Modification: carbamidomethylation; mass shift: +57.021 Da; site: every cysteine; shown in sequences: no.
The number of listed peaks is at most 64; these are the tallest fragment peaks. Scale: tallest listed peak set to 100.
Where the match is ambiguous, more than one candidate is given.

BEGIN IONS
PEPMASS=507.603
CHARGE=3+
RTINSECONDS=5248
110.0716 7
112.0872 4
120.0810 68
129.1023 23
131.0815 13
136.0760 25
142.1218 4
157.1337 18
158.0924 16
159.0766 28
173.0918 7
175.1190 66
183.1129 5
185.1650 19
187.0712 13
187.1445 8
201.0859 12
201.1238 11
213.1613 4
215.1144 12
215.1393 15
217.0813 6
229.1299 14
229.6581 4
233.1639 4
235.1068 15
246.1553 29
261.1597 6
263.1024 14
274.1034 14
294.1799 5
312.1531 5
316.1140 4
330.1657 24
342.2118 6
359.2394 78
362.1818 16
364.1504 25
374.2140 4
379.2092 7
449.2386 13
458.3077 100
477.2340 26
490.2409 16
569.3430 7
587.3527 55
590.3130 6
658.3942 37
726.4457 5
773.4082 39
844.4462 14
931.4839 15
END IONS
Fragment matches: y1 +R at 175.1190, y2 +A at 246.1553, y3 +I at 359.2394, y4 +V at 458.3077, y4(2+) at 229.6581, y5 +E at 587.3527, y5(2+) at 294.1799, y6 +A at 658.3942, y7 +D at 773.4082, y8 +A at 844.4462, y9 +S at 931.4839, b2 +IT at 215.1393, b3 +D at 330.1657, b4 +F at 477.2340, b5 +L at 590.3130, y1-NH3 at 158.0924, y2-NH3 at 229.1299, y3-NH3 at 342.2118, y5-H2O at 569.3430, b3-H2O at 312.1531, a2 at 187.1445, a4 at 449.2386, internal-SA-CO at 131.0815, internal-SA at 159.0766, internal-AE-CO at 173.0918, internal-LS-H2O at 183.1129, internal-VI-CO at 185.1650, internal-AD at 187.0712, internal-AE at 201.0859, internal-LS at 201.1238, internal-VI at 213.1613, internal-TD at 217.0813, internal-FL-CO at 233.1639, internal-DF-CO at 235.1068, internal-FL at 261.1597, internal-DF at 263.1024, internal-SAD at 274.1034, internal-DAE at 316.1140, internal-TDF at 364.1504, imm R-NH3 at 112.0872, imm F at 120.0810
Best hit: ITDFLSADAEVIAR 0.99
Monoisotopic mass: 1519.7882 Da | Bonds covered: 12 of 13 | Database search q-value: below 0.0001 | Source protein: Adenylosuccinate synthetase (purA, Q8DW14) | Position in protein: 19-32 | Protein's organism: Streptococcus mutans | Precursor neutral mass: 1519.787 Da | Order not shown by the fragments: I1-T2

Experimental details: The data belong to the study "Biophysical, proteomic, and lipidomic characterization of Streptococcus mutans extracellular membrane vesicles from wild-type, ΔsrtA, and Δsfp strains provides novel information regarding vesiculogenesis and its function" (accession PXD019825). This one is from Streptococcus mutans serotype C. Bligh and Dyer protein extraction, trypsin/Lys-C digestion, nanoLC on C18 with a 260 min gradient, Q Exactive HF Orbitrap, label-free, data-dependent acquisition. Sample conditions: material: cytoplasmic membrane; medium: Terleckyj defined medium; genotype: srtA deletion. Digest: trypsin. Analysis was carried out on Q Exactive HF.